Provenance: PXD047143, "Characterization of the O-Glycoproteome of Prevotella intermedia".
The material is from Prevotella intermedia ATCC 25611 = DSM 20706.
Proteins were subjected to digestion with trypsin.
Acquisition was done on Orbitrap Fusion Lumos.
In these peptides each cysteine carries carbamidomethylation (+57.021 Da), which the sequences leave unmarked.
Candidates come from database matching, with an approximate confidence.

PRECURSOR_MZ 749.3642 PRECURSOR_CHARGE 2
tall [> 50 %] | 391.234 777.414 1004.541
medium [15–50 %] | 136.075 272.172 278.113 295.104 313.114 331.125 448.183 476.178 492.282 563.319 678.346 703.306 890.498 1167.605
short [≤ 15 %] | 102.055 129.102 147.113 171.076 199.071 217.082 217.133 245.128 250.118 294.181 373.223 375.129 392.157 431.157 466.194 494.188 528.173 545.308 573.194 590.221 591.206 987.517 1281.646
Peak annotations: y_1 +K (147.113), y_2 +F (294.181), y_3 +P (391.234), y_4 +T (492.282), y_5 +A (563.319), y_6 +D (678.346), y_7 +V (777.414), y_8 +I (890.498), y_9 +N (1004.541), y_10 +Y (1167.605), y_11 +N (1281.646), b_2 +ES (217.082), b_3 +N (331.125), b_4 +Y (494.188), y_1-H2O (129.102), y_3-H2O (373.223), y_5-H2O (545.308), y_9-NH3 (987.517), b_2-H2O (199.071), b_3-H2O (313.114), b_4-H2O (476.178), b_5-H2O (590.221), b_5-NH3 (591.206), b_6-H2O (703.306), a_1 (102.055), a_4 (466.194), PF-CO internal (217.133), PF internal (245.128), NY-CO internal (250.118), NY internal (278.113), NYN internal (392.157), Y immonium (136.075)
Peptide: ESNYNIVDATPFK (almost certain)
Elemental formula: C67H100N16O23; Theoretical neutral mass: 1496.7147 Da; Precursor mass error: -0.6 ppm; Share of listed intensity explained: 88%; Observed mass: 1496.714 Da; Order taken from the database: E1-S2